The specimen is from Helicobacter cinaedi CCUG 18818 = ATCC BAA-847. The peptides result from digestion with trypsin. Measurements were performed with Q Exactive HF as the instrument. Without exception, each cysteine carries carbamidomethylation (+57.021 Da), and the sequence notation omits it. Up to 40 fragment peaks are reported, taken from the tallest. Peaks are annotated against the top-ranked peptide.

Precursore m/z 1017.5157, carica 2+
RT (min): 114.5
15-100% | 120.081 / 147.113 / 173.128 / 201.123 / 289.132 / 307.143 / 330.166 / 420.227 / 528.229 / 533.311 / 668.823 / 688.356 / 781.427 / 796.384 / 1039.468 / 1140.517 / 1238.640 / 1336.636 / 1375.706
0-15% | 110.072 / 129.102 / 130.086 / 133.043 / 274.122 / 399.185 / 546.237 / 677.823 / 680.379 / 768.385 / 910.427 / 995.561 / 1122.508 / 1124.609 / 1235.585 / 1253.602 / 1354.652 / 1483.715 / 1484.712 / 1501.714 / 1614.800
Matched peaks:
y(1) +K 147.113
y(2) +C 307.143
y(3) +L 420.227
y(4) +L 533.311
y(5) +F 680.379
y(6) +T 781.427
y(8) +TI 995.561
y(9) +E 1124.609
y(10) +N 1238.640
y(11) +H 1375.706
y(11)²⁺ 688.356
b(2) +SL 201.123
b(3) +E 330.166
b(5) +SE 546.237
b(7) +LH 796.384
b(8) +N 910.427
b(9) +E 1039.468
b(10) +T 1140.517
b(11) +I 1253.602
b(12) +T 1354.652
b(12)²⁺ 677.823
b(13) +F 1501.714
b(14) +L 1614.800
y(1)-H2O 129.102
y(1)-NH3 130.086
y(2)-H2O 289.132
b(4)-H2O 399.185
b(5)-H2O 528.229
b(10)-H2O 1122.508
b(11)-H2O 1235.585
b(12)-H2O 1336.636
b(12)-H2O²⁺ 668.823
b(13)-H2O 1483.715
a(2) 173.128
a(7) 768.385
int. LC 274.122
imm H 110.072
imm F 120.081
imm C(cam) 133.043
b(13)-H2O 13C 1484.712
Possible peptides:
* SLESELHNETITFLLCK, probability 0.99
Monoisotopic mass: 2033.0139 Da; Mass error: +1.4 ppm; Cleavages seen: 14 of 16; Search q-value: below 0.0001; From protein: Magnesium transport protein CorA (corA, A0ABN0BCX2); Residues: 89-105; Observed mass: 2033.017 Da